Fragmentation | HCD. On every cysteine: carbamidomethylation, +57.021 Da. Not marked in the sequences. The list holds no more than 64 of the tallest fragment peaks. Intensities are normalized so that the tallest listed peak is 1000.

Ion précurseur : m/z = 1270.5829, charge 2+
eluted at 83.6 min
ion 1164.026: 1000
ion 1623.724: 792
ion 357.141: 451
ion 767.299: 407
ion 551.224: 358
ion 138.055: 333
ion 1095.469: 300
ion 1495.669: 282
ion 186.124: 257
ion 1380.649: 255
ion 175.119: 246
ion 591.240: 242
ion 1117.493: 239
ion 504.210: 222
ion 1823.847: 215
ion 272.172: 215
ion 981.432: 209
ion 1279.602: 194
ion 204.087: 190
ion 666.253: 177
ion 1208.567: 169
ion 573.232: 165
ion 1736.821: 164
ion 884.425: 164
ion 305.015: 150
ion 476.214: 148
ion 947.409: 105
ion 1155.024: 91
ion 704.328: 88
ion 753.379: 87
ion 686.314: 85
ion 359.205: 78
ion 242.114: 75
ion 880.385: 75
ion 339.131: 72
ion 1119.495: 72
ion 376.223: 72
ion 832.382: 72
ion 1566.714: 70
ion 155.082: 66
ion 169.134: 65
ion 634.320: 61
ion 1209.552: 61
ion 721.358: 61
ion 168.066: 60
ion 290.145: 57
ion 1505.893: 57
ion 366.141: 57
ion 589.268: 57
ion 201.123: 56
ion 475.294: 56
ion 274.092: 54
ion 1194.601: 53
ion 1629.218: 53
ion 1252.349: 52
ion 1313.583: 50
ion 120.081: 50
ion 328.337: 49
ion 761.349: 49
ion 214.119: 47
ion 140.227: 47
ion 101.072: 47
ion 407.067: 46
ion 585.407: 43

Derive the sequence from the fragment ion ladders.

Precursor record: m/z 1270.5829 | charge 2+ | neutral mass 2539.151 Da.

The y series is read from the C-terminus and starts from water plus a proton (19.018):
y1 175.119: +156.101 = R
y2 290.145: +115.026 = D
y4 551.224: +261.079 = maybe C(+57.02) + T, or M(+15.99) + N; order not shown
y5 666.253: +115.029 = D
y6 767.299: +101.046 = T
y7 880.385: +113.086 = L/I
y8 981.432: +101.047 = T
y9 1095.469: +114.037 = N
y10 1208.567: +113.098 = L/I
y11 1279.602: +71.035 = A
y12 1380.649: +101.047 = T
y13 1495.669: +115.020 = D
y14 1566.714: +71.045 = A
y15 1623.724: +57.010 = G
y16 1736.821: +113.097 = L/I
y17 1823.847: +87.026 = S
From: last y ion; to: whole peptide (MH+); difference: 716.31 = a gap of unknown composition

Result: <gap 716.31>SLGADTALNTLTD<gap 261.079>DR, incomplete where a mass is shown. Any L could be I.

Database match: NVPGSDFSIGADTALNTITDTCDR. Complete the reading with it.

716.31: NVPGSDF, 716.313 by calculation
261.079: TC[Carbamidomethyl], 261.078 by calculation
Peptide mass: 2539.150 Da (calculated).

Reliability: 0.99
Explained peaks:
120.081 → Imm-F
155.082 → int. PG
175.119 → y1
186.124 → a2
201.123 → int. SI
214.119 → b2
242.114 → int. PGS
290.145 → y2
357.141 → int. PGSD
504.210 → int. PGSDF
551.224 → y4
591.240 → int. PGSDFS
666.253 → y5
767.299 → y6
880.385 → y7
981.432 → y8
1095.469 → y9
1155.024 → y22-H2O^2+
1164.026 → y22^2+
1208.567 → y10
1279.602 → y11
1380.649 → y12
1495.669 → y13
1566.714 → y14
1623.724 → y15
1736.821 → y16
1823.847 → y17